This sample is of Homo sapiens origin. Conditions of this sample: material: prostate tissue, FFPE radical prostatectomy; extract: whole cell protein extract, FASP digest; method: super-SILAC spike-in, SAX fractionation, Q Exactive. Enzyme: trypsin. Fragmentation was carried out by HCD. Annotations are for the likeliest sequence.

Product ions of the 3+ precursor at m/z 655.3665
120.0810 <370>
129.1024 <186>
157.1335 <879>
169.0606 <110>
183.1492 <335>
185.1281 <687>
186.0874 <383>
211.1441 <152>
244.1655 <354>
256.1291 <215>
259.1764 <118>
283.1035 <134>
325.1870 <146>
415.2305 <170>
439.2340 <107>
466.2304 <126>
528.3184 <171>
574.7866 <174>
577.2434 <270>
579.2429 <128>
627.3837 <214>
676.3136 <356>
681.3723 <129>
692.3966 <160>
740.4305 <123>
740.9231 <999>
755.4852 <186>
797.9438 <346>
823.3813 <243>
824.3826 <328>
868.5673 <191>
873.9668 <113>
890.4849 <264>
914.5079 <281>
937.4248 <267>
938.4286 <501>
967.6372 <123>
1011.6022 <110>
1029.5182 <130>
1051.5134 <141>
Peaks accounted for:
* 129.1024 = y1-H2O
* 157.1335 = a2
* 185.1281 = b2
* 186.0874 = int GQ
* 244.1655 = y2
* 415.2305 = y4
* 528.3184 = y5
* 627.3837 = y6
* 692.3966 = y13 2+
* 740.9231 = y14 2+
* 755.4852 = y7
* 797.9438 = y15 2+
* 868.5673 = y8
* 890.4849 = y17 2+
* 967.6372 = y9
Match: ALGQNPTN[+0.9840]AEVLKVLGNPK
Assignment confidence: strong
Other candidates: none found
PTMs: deamidation on N8
Precursor mass error: +1.9 ppm
Share of listed intensity explained: 51%